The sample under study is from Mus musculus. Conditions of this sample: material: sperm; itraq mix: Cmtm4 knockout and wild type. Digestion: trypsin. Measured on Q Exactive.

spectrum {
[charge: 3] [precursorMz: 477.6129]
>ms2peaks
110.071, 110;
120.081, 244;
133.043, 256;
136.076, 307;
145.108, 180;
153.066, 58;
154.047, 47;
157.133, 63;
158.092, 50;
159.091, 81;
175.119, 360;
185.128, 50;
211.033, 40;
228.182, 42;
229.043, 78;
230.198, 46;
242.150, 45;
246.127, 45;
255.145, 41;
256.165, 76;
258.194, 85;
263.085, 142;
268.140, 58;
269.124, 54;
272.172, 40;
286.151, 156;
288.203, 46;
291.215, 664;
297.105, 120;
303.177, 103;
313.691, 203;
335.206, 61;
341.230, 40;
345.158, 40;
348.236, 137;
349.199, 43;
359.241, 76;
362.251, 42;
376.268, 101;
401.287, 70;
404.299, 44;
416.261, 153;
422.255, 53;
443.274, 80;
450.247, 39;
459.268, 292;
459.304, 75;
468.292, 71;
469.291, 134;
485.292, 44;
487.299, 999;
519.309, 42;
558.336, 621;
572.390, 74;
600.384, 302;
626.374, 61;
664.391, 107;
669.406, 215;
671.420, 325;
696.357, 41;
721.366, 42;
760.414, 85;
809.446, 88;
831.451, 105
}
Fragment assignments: y1 at 175.119 | y2 at 303.177 | y3 at 416.261 | y5 at 558.336 | y6 at 671.420 | y7 at 831.451 | b1 at 258.194 | b2 at 359.241 | b3 at 487.299 | b4 at 600.384 | b5 at 760.414 | y1-NH3 at 158.092 | y2-NH3 at 286.151 | b2-H2O at 341.230 | b3-H2O at 469.291 | a1 at 230.198 | a3 at 459.304 | a4 at 572.390 | int LA-CO at 157.133 | int LA at 185.128 | int QL at 242.150 | int LAA at 256.165 | int C[Carbamidomethyl]LA at 345.158 | imm. C(cam) at 133.043 | tag ion at 145.108
Suggested sequence: [iTRAQ4plex]-ITQLC[Carbamidomethyl]LAAIQR, confident
PTMs: an iTRAQ 4-plex tag on the N-terminus and carbamidomethylation on C5; Formula: C59[13C]3H111N18[15N]O17S; Monoisotopic mass: 1429.8197 Da; Matched intensity: 52%; Backbone bonds with an ion: 9 of 10; Protein's organism: Mus musculus; Precursor neutral mass: 1429.817 Da; Order not fixed by the main ion series: none